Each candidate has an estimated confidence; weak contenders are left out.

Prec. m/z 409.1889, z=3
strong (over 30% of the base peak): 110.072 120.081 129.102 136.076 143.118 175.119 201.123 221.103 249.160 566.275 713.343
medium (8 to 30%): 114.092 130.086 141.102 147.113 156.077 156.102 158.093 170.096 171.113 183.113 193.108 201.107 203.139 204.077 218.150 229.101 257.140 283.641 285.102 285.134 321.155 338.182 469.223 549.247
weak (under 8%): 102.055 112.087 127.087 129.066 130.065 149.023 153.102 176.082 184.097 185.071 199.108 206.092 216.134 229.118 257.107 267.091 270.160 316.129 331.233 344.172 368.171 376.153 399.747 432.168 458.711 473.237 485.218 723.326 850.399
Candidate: N[Deamidated]IM[Oxidation]HFPMYR, 0.95
Calculated mass: 1224.5420 Da
Intensity explained: 59%
Protein: Clusterin (CLU, Q29482)
Location: 228-236
Ions assigned: 175.119: y1, 338.182: y2, 469.223: y3, 566.275: y4, 283.641: y4++, 713.343: y5, 850.399: y6, 229.118: b2, 376.153: b3, 257.107: b4++, 158.093: y1-NH3, 321.155: y2-NH3, 549.247: y4-NH3, 201.123: a2, 201.107: int. PM-CO, 229.101: int. PM, 257.140: int. HF-CO, 285.102: int. M[Oxidation]H, 285.134: int. HF, 432.168: int. M[Oxidation]HF, 110.072: imm H, 112.087: imm R-NH3, 120.081: imm F, 136.076: imm Y

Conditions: The sample analysed here came from Equus caballus. The sample: material: synovial fluid; extract: ProteoMiner depleted. The proteins underwent trypsin digestion. The peptides were measured on Q Exactive.